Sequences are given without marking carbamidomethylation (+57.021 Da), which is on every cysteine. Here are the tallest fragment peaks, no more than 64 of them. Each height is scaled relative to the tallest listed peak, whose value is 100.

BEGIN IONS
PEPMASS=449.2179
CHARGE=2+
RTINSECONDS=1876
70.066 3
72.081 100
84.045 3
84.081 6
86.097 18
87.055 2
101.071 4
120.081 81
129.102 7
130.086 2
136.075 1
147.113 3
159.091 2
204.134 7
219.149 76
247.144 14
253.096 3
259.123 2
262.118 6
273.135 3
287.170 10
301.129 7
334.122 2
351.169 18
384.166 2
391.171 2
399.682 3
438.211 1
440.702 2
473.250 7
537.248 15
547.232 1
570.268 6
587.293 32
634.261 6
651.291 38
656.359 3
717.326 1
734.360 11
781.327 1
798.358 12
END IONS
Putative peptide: VFNWM[Oxidation]GK
Conf.: almost certain
Modified residues: oxidation on M5
Chemical formula: C42H60N10O10S
Calculated monoisotopic mass: 896.4215 Da
Precursor mass error: -0.2 ppm
Matched intensity: 91%
Bonds covered: 6 of 6
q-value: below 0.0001
Protein: Glutaminase GtaA (SMACR_06286, A0A8S8ZZ04)
Protein's organism: Sordaria macrospora
Order not shown by the fragments: none
Fragment ions:
72.081 imm(V)
84.081 imm(K-NH3)
87.055 imm(N)
120.081 imm(F)
129.102 y1-H2O
130.086 y1-NH3
147.113 y1
159.091 imm(W)
204.134 y2
219.149 a2
247.144 b2
262.118 internal FN
273.135 internal NW-CO
287.170 y3-CH4SO
301.129 internal NW
334.122 internal WM[Oxidation]
351.169 y3
391.171 y6-NH3++
399.682 y6++
440.702 precursor-NH3++
473.250 y4-CH4SO
537.248 y4
587.293 y5-CH4SO
634.261 y5-NH3
651.291 y5
734.360 y6-CH4SO
781.327 y6-NH3
798.358 y6

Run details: Sample species: Sordaria macrospora. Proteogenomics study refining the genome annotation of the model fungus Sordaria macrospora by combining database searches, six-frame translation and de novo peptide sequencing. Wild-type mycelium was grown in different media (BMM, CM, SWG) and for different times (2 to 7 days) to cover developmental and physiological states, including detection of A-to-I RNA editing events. Sample details: strain: R19027 (wild type); genotype: wild type; genome: PRJNA391581; material: mycelium; time: 7 days; medium: BMM liquid medium; method: trypsin digestion, pH 8. Protease: trypsin.